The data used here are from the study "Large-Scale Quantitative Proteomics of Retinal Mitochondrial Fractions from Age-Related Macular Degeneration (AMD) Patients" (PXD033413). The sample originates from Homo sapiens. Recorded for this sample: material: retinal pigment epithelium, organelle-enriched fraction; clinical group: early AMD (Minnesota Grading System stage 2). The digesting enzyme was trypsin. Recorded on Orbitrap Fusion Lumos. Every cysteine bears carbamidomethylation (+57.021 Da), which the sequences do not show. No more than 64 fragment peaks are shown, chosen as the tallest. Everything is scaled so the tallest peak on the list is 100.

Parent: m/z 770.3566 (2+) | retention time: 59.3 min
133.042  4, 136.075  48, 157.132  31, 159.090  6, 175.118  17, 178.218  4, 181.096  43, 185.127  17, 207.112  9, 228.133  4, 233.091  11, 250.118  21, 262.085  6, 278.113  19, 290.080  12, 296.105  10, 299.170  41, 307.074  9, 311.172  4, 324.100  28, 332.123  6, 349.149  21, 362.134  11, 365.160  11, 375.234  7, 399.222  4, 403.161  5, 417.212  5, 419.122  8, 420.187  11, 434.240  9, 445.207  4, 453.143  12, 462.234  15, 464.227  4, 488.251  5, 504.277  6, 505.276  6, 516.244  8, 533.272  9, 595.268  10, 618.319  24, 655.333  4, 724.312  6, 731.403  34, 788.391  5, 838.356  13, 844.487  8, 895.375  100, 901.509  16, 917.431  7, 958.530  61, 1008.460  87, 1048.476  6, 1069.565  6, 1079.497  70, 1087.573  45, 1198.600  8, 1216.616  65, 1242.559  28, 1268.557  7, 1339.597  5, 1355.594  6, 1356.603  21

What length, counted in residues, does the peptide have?
It has 13 residues.

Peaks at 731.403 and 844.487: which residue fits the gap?
A gap of 113.084 fits leucine or isoleucine (L/I), residue mass 113.084.

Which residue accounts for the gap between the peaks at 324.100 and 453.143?
Measured gap 129.043 versus residue mass 129.043: a match to glutamate (E).

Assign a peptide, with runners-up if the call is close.
YCEEGGIINESLR
Certainty: 0.99

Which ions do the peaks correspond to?
1216.616: y11
958.530: y9
136.075: imm(Y)
1087.573: y10
731.403: y6
324.100: b2
618.319: y5
175.118: y1
901.509: y8
453.143: b3
296.105: a2
844.487: y7
1198.600: y11-H2O
419.122: internal-CEE
375.234: y3
1069.565: y10-H2O
504.277: y4
228.133: internal-GGI
133.042: imm(C(cam))

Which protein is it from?
Transient receptor potential cation channel subfamily M member 1 (TRPM1, Q7Z4N2), residues 295 to 307.

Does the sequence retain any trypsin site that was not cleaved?
No, none.

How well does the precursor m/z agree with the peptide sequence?
Calculation gives m/z 770.3590, hence an error of -3.2 ppm.

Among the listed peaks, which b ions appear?
b2 and b3.